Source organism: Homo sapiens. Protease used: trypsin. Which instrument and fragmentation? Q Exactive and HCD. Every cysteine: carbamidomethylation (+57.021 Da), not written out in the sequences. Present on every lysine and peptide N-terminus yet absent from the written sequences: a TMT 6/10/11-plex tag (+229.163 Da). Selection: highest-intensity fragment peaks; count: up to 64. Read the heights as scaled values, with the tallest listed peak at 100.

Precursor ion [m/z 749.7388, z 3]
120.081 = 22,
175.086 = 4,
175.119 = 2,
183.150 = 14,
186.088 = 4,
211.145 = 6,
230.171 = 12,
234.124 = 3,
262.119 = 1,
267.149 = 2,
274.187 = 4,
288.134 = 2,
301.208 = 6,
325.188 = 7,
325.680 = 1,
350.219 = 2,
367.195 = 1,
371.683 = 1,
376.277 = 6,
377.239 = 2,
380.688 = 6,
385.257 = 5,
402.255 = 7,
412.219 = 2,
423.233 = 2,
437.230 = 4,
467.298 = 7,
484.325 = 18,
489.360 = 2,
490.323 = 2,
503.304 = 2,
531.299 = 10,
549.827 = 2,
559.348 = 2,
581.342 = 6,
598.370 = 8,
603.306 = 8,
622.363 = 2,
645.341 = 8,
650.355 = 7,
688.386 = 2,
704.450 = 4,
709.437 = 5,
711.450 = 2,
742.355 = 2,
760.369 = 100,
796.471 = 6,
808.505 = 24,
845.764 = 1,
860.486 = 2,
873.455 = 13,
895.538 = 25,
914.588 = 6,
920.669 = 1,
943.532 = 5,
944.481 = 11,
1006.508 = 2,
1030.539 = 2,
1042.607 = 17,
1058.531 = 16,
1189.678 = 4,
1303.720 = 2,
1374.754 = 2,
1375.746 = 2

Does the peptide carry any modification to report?
No modification to report.

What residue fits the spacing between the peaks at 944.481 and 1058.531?
Subtraction gives 114.050, which matches the residue mass of asparagine (N) (114.043).

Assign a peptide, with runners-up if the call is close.
ATENDIANFFSPLNPIRV - secure, 99%

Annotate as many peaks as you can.
120.081 → immonium F
183.150 → int. PL-CO
186.088 → int. AN
211.145 → int. PL
230.171 → tag ion
234.124 → int. NF-CO
262.119 → int. NF
274.187 → y2+
301.208 → b1+
325.188 → int. PLN
402.255 → b2+
412.219 → int. SPLN
467.298 → y4-NH3+
484.325 → y4+
503.304 → a3+
531.299 → b3+
581.342 → y5-NH3+
598.370 → y5+
645.341 → b4+
711.450 → y6+
742.355 → b5-H2O+
760.369 → b5+
808.505 → y7+
873.455 → b6+
895.538 → y8+
944.481 → b7+
1030.539 → a8+
1042.607 → y9+
1058.531 → b8+
1189.678 → y10+
1303.720 → y11+
1374.754 → y12+
1375.746 → y12+ 13C